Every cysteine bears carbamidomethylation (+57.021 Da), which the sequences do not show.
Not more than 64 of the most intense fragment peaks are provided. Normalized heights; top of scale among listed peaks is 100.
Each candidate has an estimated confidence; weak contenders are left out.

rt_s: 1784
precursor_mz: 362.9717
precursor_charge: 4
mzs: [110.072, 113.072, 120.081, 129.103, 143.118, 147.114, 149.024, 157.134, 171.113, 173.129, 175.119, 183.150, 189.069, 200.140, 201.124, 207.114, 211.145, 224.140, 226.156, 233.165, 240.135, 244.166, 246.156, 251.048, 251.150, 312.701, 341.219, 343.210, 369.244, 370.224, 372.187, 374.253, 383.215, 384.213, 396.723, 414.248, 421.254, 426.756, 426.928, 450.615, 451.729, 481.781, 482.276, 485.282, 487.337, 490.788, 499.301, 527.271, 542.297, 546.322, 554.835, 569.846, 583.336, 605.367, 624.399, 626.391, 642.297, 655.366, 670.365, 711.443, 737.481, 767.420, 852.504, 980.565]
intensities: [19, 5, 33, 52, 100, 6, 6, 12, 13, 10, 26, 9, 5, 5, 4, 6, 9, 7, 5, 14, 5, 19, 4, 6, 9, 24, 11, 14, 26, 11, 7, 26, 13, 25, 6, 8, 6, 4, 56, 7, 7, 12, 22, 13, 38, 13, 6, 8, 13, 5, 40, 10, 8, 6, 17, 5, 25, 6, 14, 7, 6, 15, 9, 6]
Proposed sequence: GLGIKQDIHLAKR
Posterior probability: 90%
Chemical formula: C64H113N21O17; Calculated monoisotopic mass: 1447.8623 Da; Precursor mass error: -3.2 ppm; Share of listed intensity explained: 54%; Bond coverage: 9 of 12; Protein match: Protein sel-1 homolog 1 (SEL1L, Q9UBV2); Position in protein: 677-689; Taxon: Homo sapiens; Neutral mass: 1447.858 Da
Peak annotations: 110.072 [immonium H] | 143.118 [a2] | 171.113 [b2] | 175.119 [y1] | 200.140 [a3] | 226.156 [b5-H2O++] | 251.150 [internal-IH] | 312.701 [y5++] | 341.219 [b4] | 369.244 [y6++] | 370.224 [y9+++] | 372.187 [internal-KQD] | 374.253 [y3] | 426.756 [y7++] | 426.928 [y11+++] | 481.781 [b9++] | 482.276 [y8-NH3++] | 487.337 [y4] | 490.788 [y8++] | 546.322 [y9-NH3++] | 554.835 [y9++] | 624.399 [y5] | 737.481 [y6] | 852.504 [y7] | 980.565 [y8]

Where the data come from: Material from Homo sapiens was analysed. Enzyme used for proteolysis: trypsin. Which fragmentation method? HCD.